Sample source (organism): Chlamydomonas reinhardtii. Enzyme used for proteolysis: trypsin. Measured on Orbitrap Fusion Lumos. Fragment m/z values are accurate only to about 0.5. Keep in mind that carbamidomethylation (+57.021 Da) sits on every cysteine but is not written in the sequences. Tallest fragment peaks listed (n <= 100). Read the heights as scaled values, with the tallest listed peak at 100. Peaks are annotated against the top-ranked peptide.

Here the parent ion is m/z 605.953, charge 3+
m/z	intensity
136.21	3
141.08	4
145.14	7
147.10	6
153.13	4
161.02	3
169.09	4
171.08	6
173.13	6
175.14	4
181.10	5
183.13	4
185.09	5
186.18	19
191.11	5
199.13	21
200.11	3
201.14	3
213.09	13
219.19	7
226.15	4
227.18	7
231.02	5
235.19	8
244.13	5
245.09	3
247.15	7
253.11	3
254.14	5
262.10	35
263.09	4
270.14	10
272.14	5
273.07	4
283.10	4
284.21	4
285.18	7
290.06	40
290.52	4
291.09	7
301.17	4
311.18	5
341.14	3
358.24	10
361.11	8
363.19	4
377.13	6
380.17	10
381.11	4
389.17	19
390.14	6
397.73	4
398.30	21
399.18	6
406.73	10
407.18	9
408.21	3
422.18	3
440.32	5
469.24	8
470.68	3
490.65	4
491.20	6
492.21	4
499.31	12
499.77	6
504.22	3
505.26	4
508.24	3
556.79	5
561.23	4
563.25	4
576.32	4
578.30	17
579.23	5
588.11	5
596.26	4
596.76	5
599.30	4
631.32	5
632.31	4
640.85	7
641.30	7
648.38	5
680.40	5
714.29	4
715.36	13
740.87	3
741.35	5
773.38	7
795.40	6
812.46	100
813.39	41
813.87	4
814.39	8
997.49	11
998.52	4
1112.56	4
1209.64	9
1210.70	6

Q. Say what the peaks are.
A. y1 175.14 | a2 262.10 | b2 290.06 | y6^2 358.24 | b3 389.17 | y7^2 406.73 | y4 491.20 | y9^2 499.31 | y10^2 556.79 | y5-17 561.23 | y5 578.30 | y12^2 640.85 | y6 715.36 | y7-17 795.40 | y7 812.46 | y7 M+1 813.39 | y9 997.49 | y9 M+1 998.52 | y10 1112.56 | y11 1209.64 | y11 M+1 1210.70

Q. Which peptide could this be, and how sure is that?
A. CEVFAPDGKPHSTNTR [0.99]